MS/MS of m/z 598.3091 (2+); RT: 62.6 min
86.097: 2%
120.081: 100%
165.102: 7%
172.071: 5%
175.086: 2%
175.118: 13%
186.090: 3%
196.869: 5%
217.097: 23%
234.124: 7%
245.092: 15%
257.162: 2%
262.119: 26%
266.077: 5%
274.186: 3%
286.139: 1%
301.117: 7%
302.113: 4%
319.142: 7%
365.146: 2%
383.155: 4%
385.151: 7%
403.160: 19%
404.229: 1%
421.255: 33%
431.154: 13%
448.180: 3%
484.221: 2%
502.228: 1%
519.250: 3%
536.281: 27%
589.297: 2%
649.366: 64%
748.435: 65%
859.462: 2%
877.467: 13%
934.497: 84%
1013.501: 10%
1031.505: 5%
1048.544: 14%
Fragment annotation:
imm. L/I: 86.097
imm. F: 120.081
internal-NG: 172.071
y1: 175.118
a2: 234.124
b2-NH3: 245.092
y2-NH3: 257.162
b2: 262.119
y2: 274.186
internal-GEV: 286.139
b3-NH3: 302.113
b3: 319.142
y3-NH3: 404.229
y3: 421.255
b4-NH3: 431.154
b4: 448.180
y4-NH3: 519.250
y4: 536.281
p-H2O²⁺: 589.297
y5: 649.366
y6: 748.435
y7-H2O: 859.462
y7: 877.467
y8: 934.497
y9-NH3: 1031.505
y9: 1048.544
Peptide matches:
1) FNGEVLDFVR, probability 99%
Modifications: none
Backbone bonds with an ion: 9 of 9
Observed mass: 1194.604 Da
Residues the ladder does not order: none

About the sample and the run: The sample originates from Sordaria macrospora. The sample: strain: R19027 (wild type); genotype: wild type; genome: PRJNA391581; material: mycelium; time: 7 days; medium: BMM liquid medium; method: trypsin digestion, pH 8. Proteins were proteolysed with trypsin.